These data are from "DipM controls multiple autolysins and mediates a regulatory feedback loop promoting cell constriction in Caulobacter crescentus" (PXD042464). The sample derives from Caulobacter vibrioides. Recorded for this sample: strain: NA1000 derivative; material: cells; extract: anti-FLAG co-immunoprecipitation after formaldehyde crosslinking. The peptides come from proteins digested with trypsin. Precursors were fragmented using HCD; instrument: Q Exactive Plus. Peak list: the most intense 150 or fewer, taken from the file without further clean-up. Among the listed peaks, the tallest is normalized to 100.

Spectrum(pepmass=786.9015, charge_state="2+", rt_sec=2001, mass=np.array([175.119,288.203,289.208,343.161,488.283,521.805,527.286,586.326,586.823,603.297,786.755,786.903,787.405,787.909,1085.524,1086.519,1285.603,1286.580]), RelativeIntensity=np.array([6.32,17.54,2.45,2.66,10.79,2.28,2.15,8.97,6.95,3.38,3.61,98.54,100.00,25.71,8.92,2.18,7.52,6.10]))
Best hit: SGAADEAVRLDAELR (highly likely)
PTMs: none
Elemental formula: C64H109N21O25
Theoretical neutral mass: 1571.7903 Da
Mass error: -1.2 ppm
Intensity explained: 94%
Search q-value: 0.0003
Protein match: Serine--tRNA ligase (serS, B8GX53)
Protein positions: 24-38
Taxon: Caulobacter vibrioides
Stretches of unproven order: S1-D5, A7-D11, A12-E13
Peak identities:
mz,ion
175.119,y1
288.203,y2
488.283,y4
521.805,y9++
586.326,y10++
1085.524,b11
1285.603,b13
786.903,prec++
289.208,y2 isotope
586.823,y10++ isotope
787.405,prec++ isotope
787.909,prec++ 2nd isotope
1086.519,b11 isotope